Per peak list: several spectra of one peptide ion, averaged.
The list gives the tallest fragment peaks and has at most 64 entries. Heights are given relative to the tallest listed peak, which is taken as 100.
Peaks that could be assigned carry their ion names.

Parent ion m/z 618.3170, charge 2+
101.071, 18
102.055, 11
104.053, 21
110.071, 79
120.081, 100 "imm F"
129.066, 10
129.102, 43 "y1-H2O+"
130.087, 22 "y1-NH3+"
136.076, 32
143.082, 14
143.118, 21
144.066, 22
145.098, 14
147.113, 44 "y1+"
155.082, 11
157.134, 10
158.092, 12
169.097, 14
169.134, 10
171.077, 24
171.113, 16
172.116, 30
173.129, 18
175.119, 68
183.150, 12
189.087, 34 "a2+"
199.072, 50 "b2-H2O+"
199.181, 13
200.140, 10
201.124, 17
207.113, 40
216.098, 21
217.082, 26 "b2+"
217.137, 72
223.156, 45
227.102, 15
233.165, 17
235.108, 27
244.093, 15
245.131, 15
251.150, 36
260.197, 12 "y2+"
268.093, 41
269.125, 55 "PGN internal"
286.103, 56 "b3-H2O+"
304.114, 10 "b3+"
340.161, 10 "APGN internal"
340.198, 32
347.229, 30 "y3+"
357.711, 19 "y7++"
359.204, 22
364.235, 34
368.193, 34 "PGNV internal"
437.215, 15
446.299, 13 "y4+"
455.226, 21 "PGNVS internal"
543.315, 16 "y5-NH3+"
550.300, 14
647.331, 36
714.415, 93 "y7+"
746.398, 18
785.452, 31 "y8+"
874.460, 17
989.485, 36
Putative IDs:
* N(deam)TSFAPGNVSIK (99%)
Mods: deamidation on N1 | Formula: C54H86N14O19 | Intensity explained: 40% | Bond coverage: 8 of 11 | Organism: Escherichia coli

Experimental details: Biological source: Escherichia coli. The technique used to fragment the peptides was HCD.